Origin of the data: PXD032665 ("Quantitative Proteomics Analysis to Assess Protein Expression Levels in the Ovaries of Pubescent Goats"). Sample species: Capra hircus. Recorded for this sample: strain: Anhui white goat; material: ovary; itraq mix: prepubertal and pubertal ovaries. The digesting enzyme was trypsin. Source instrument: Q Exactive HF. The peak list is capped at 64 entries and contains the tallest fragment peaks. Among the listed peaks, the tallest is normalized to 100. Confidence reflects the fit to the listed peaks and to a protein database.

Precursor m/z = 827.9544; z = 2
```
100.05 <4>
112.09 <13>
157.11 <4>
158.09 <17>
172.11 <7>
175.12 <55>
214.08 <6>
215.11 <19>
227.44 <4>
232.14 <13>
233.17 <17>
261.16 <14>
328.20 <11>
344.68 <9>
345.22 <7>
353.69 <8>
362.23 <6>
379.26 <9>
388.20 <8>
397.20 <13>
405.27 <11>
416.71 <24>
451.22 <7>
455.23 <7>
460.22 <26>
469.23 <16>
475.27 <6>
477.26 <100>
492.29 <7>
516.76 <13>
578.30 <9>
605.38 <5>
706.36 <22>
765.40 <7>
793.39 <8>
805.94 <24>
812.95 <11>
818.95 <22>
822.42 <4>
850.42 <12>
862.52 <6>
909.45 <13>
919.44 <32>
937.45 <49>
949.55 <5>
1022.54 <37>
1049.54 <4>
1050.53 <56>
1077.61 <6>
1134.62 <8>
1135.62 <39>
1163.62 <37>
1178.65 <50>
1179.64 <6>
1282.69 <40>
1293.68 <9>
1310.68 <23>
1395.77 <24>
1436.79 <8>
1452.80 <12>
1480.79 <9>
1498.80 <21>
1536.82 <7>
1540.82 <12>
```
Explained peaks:
m/z 175.12: y1
m/z 232.14: y2
m/z 345.22: y3
m/z 492.29: y4
m/z 605.38: y5
m/z 862.52: y8
m/z 949.55: y9
m/z 1077.61: y10
m/z 1178.65: y11
m/z 477.26: b1
m/z 578.30: b2
m/z 706.36: b3
m/z 793.39: b4
m/z 850.42: b5
m/z 937.45: b6
m/z 1050.53: b7
m/z 1163.62: b8
m/z 1310.68: b9
m/z 1480.79: b11
m/z 157.11: y1-H2O
m/z 158.09: y1-NH3
m/z 215.11: y2-NH3
m/z 328.20: y3-NH3
m/z 475.27: y4-NH3
m/z 919.44: b6-H2O
m/z 1293.68: b9-NH3
m/z 765.40: a4
m/z 822.42: a5
m/z 909.45: a6
m/z 1022.54: a7
m/z 1135.62: a8
m/z 1282.69: a9
m/z 1452.80: a11
m/z 818.95: precursor-H2O++
m/z 233.17: internal LF-CO
m/z 261.16: internal LF
m/z 112.09: imm. R-NH3
Putative IDs:
1. (itraq8)-D(cam)TQSGSLLFIGR (90%)
Calculated monoisotopic mass: 1653.8993 Da; Error: -3.0 ppm; Share of listed intensity explained: 72%; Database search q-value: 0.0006; Measured neutral mass: 1653.894 Da; Residues the ladder does not order: none